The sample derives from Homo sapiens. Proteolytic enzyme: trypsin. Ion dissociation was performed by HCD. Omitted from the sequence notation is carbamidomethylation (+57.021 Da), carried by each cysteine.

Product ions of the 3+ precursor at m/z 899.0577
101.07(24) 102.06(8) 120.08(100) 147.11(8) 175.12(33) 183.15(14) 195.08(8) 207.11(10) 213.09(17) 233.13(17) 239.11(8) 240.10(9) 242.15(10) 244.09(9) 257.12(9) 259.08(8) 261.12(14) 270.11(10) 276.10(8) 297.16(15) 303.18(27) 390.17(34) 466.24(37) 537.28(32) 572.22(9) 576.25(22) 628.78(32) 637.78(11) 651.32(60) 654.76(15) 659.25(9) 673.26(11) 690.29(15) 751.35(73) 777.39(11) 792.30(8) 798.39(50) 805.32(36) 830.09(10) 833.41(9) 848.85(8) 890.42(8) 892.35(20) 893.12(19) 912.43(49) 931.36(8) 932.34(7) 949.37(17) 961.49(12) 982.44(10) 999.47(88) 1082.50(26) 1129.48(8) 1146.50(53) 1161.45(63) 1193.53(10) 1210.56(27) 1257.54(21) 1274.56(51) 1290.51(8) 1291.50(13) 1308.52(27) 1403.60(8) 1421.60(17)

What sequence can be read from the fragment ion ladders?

In neutral form, the 3+ precursor at m/z 899.0577 has a mass of 2694.151 Da.

y series, C-terminal end first, starting from the mass of water plus a proton (19.018):
y1 175.12: +156.10 = R
y2 303.18: +128.06 = Q
y3 466.24: +163.06 = Y
y4 537.28: +71.04 = A
y5 651.32: +114.04 = N
y6 798.39: +147.07 = F
y7 912.43: +114.04 = N
y8 999.47: +87.04 = S
y9 1146.50: +147.03 = M(+15.99)
y10 1274.56: +128.06 = Q
Taking the last y ion from MH+ leaves 1420.60 = unidentified residues

Start at 1.007 (a proton) and follow the b series from the N-terminus:
b2 261.12: +260.11 = a gap that may be L/I + M(+15.99), or P + Y (this step gives no order)
b3 390.17: +129.05 = E
b4 576.25: +186.08 = W
b5 690.29: +114.04 = N
b6 805.32: +115.03 = D
b7 892.35: +87.03 = S
b8 949.37: +57.02 = G
b10 1161.45: +212.08 = a gap that may be D + P (this step gives no order)
b11 1308.52: +147.07 = F
b12 1421.60: +113.08 = L/I

From these steps alone: <gap 260.11>EWNDSG<gap 212.08>FLQM[+15.9949]SNFNAYQR. Mass does not tell L from I, so L stands for either.

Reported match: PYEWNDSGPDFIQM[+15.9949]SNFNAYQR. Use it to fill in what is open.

- PY: calculated 260.116, observed 260.11
- PD: calculated 212.080, observed 212.08
Whole peptide: calculated 2694.145 Da, measured 2694.151.

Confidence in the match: very high, 99%
Annotated peaks: 175.12 [y1 +R]; 303.18 [y2 +Q]; 466.24 [y3 +Y]; 537.28 [y4 +A]; 651.32 [y5 +N]; 798.39 [y6 +F]; 912.43 [y7 +N]; 999.47 [y8 +S]; 1146.50 [y9 +M[+15.9949]]; 1274.56 [y10 +Q]; 637.78 [y10(2+)]; 261.12 [b2 +PY]; 390.17 [b3 +E]; 576.25 [b4 +W]; 690.29 [b5 +N]; 805.32 [b6 +D]; 892.35 [b7 +S]; 949.37 [b8 +G]; 1161.45 [b10 +PD]; 1308.52 [b11 +F]; 1421.60 [b12 +I]; 982.44 [y8-NH3]; 1082.50 [y9-CH4SO]; 1129.48 [y9-NH3]; 1210.56 [y10-CH4SO]; 1257.54 [y10-NH3]; 628.78 [y10-H2O(2+)]; 673.26 [b5-NH3]; 931.36 [b8-H2O]; 932.34 [b8-NH3]; 1290.51 [b11-H2O]; 1291.50 [b11-NH3]; 1403.60 [b12-H2O]; 233.13 [a2]; 213.09 [PD internal]; 242.15 [IQ internal]; 270.11 [GPD internal]; 276.10 [QM[+15.9949] internal]; 101.07 [imm Q]; 102.06 [imm E]; 120.08 [imm F]